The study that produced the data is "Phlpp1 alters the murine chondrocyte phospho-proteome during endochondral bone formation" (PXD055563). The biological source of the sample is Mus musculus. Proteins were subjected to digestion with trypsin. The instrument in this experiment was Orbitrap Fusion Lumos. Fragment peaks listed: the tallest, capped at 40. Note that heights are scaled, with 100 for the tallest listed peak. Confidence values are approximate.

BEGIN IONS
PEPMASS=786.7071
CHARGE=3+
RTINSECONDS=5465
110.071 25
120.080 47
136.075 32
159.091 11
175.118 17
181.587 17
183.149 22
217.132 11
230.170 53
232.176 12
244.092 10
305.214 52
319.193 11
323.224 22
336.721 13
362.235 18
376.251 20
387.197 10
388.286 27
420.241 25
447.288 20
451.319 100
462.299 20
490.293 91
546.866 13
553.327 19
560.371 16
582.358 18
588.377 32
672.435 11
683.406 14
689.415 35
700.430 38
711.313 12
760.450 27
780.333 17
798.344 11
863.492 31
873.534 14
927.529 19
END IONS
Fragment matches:
  120.08 imm. F
  305.21 tag ion
  420.24 b1
  451.32 y1
  582.36 y2
  683.41 y3
  711.31 b3
  780.33 b4-H2O
  798.34 b4
  927.53 y5
Ranked matches: {"[TMTpro]-DMC[Carbamidomethyl]SFDNEQPFTMK[TMTpro]": "99%"}
Precursor mass error: +0.3 ppm
Explained intensity: 31%
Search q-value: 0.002
Protein match: Protein kinase C iota type (Prkci, Q62074)